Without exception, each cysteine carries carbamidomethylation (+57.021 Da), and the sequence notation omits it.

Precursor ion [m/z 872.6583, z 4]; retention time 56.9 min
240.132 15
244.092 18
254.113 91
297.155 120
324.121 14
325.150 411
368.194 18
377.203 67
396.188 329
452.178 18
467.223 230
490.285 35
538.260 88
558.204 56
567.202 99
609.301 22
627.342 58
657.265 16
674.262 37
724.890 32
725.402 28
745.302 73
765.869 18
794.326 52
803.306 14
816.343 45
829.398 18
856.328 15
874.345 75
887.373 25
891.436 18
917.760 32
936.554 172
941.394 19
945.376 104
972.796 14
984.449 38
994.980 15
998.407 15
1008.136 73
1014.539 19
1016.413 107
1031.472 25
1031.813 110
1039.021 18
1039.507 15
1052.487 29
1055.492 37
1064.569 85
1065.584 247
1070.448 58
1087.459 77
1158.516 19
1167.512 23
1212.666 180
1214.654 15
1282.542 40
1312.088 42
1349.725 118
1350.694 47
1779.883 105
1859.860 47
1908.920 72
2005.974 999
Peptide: [Glu->pyro-Glu]-EAAAAAAAEKGEDDEAPESEDVHFEPVIHLTEK
Match probability: 0.70
Not ruled out: none close
Annotation:
240.132 15 none
244.092 18 none
254.113 91 b3
297.155 120 a4
324.121 14 none
325.150 411 b4
368.194 18 a5
377.203 67 y3
396.188 329 b5
452.178 18 none
467.223 230 b6
490.285 35 y4
538.260 88 b7
558.204 56 internal PESED
567.202 99 none
609.301 22 b8
627.342 58 y5
657.265 16 none
674.262 37 none
724.890 32 y12(2+)
725.402 28 none
745.302 73 none
765.869 18 none
794.326 52 none
803.306 14 none
816.343 45 none
829.398 18 none
856.328 15 none
874.345 75 none
887.373 25 none
891.436 18 none
917.760 32 none
936.554 172 y8
941.394 19 none
945.376 104 none
972.796 14 none
984.449 38 none
994.980 15 y17-NH3(2+)
998.407 15 none
1008.136 73 none
1014.539 19 none
1016.413 107 none
1031.472 25 y28(3+)
1031.813 110 none
1039.021 18 y18(2+)
1039.507 15 none
1052.487 29 b12
1055.492 37 none
1064.569 85 none
1065.584 247 y9
1070.448 58 none
1087.459 77 none
1158.516 19 none
1167.512 23 b13
1212.666 180 y10
1214.654 15 none
1282.542 40 b14
1312.088 42 none
1349.725 118 y11
1350.694 47 none
1779.883 105 y15
1859.860 47 none
1908.920 72 y16
2005.974 999 y17

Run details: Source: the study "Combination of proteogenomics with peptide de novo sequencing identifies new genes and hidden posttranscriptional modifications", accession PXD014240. The sample originates from Sordaria macrospora. Sample details: strain: R19027 (wild type); genotype: wild type; genome: PRJNA391581; material: mycelium; time: 7 days; medium: BMM liquid medium; method: trypsin digestion, pH 8. Proteins were digested with trypsin.